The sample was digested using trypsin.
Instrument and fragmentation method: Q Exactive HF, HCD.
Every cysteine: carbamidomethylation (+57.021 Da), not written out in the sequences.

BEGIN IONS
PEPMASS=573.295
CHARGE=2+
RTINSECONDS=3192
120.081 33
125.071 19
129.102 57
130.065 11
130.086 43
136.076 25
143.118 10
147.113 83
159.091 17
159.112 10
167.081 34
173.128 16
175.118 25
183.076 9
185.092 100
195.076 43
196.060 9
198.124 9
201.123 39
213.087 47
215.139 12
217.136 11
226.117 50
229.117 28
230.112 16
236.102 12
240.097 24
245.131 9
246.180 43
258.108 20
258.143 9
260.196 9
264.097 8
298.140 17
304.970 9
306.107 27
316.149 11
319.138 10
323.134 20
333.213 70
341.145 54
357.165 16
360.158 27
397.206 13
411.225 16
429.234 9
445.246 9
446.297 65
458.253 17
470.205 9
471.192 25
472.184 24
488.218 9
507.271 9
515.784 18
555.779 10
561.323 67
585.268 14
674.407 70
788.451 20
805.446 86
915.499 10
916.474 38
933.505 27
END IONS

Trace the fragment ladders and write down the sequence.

A precursor at m/z 573.295 with charge 2+ means a neutral mass of 1144.575 Da.

Here is the y series, read from the C-terminus and starting from water plus a proton (19.018):
y1 147.113: +128.095 = K
y2 246.180: +99.067 = V
y3 333.213: +87.033 = S
y4 446.297: +113.084 = L/I
y5 561.323: +115.026 = D
y6 674.407: +113.084 = L/I
y7 805.446: +131.039 = M
y8 933.505: +128.059 = Q
Step from the final y ion to the whole peptide (MH+): 212.08 = a gap, perhaps D + P

Reading the b ions from the N-terminus, with a proton (1.007) as the start:
b2 213.087: +212.080 = a gap, perhaps D + P
b3 341.145: +128.058 = Q
b4 472.184: +131.039 = M
b5 585.268: +113.084 = L/I

Combined: [212.080]QMLDLSVK. These steps give only the mass of each gap. Each L may be isoleucine.

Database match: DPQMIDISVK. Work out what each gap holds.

The gap of 212.080 is DP, calculated 212.080.
The peptide's calculated mass is 1144.580 Da.

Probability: 99%
Peak assignments: {"y1": 147.113, "y2": 246.180, "y3": 333.213, "y4": 446.297, "y5": 561.323, "y6": 674.407, "y7": 805.446, "y8": 933.505, "y9++": 515.784, "b2": 213.087, "b3": 341.145, "b4": 472.184, "b5": 585.268, "y1-H2O": 129.102, "y1-NH3": 130.086, "y8-H2O": 915.499, "y8-NH3": 916.474, "y8-H2O++": 458.253, "y9-NH3++": 507.271, "b2-H2O": 195.076, "b3-H2O": 323.134, "a2": 185.092, "internal IS-CO": 173.128, "internal PQ-CO": 198.124, "internal IS": 201.123, "internal MI-CO": 217.136, "internal PQ": 226.117, "internal ID": 229.117, "internal MI": 245.131, "internal DIS-H2O": 298.140, "internal DIS": 316.149, "internal MID": 360.158, "internal IDIS": 429.234, "internal QMID": 488.218}